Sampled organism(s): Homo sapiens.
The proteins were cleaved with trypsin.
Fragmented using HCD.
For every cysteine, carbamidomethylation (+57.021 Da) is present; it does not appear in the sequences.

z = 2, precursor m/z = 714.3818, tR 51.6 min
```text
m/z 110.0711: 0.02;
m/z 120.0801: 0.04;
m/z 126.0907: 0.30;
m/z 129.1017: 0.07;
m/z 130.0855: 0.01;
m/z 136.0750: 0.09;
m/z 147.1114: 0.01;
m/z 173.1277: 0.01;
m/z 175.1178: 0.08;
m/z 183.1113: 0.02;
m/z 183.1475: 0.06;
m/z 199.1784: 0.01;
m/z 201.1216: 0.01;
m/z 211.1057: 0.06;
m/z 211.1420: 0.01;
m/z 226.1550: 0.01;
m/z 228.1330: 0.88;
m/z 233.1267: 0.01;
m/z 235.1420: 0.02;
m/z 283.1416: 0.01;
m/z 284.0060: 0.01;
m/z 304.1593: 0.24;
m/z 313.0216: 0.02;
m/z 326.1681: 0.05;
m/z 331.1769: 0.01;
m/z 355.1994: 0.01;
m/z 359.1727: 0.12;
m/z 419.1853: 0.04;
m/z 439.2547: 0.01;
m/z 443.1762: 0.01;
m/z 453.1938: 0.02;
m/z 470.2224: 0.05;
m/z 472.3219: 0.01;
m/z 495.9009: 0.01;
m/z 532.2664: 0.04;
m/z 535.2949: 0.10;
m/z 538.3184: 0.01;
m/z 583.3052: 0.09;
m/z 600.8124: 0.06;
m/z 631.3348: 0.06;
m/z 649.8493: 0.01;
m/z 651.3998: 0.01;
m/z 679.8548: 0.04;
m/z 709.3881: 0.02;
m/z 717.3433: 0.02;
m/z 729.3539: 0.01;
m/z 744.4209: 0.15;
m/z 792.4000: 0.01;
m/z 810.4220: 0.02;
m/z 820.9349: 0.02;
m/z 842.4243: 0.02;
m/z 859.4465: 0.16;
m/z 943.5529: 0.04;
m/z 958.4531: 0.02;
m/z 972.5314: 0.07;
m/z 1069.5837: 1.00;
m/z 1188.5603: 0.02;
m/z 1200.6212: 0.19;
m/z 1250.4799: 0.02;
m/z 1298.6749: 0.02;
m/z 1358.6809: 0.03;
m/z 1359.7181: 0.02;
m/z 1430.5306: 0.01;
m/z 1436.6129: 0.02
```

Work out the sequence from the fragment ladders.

Converting the precursor at m/z 714.3818 (2+) to neutral mass gives 1426.749 Da.

Stepping through the y ions from the C-terminus, beginning from water plus a proton (19.018):
y1 175.1178: +156.1000 = R
y2 304.1593: +129.0415 = E
y3 419.1853: +115.0260 = D
y4 532.2664: +113.0811 = L/I
y5 631.3348: +99.0684 = V
y6 744.4209: +113.0861 = L/I
y7 859.4465: +115.0256 = D
y8 972.5314: +113.0849 = L/I
y9 1069.5837: +97.0523 = P
y10 1200.6212: +131.0375 = M
MH+ - last y ion: 227.14 = a gap that may be A + R, or L/I + N, or Q + V (this step gives no order)

b series read N-terminus first; origin at a proton (1.007):
b2 228.1330: +227.1257 = a gap that may be A + R, or L/I + N, or Q + V (this step gives no order)
b3 359.1727: +131.0397 = M

Sequence with mass gaps: <gap 227.1257>MPLDLVLDER. L = Leu or Ile.

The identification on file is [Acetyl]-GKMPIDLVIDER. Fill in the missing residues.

227.1257 = [Acetyl]-GK (calculated 227.127)
The whole peptide comes to 1426.749 Da, against 1426.749 measured.

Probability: 95%
Ions assigned: 175.1178 y1 | 183.1475 internal PI-CO | 211.1057 b2-NH3 | 211.1420 internal PI | 228.1330 b2 | 304.1593 y2 | 326.1681 internal PID | 331.1769 a3 | 359.1727 b3 | 419.1853 y3 | 439.2547 internal PIDL | 532.2664 y4 | 535.2949 y9++ | 538.3184 internal PIDLV | 600.8124 y10++ | 631.3348 y5 | 651.3998 internal PIDLVI | 744.4209 y6 | 842.4243 y7-NH3 | 859.4465 y7 | 972.5314 y8 | 1069.5837 y9 | 1200.6212 y10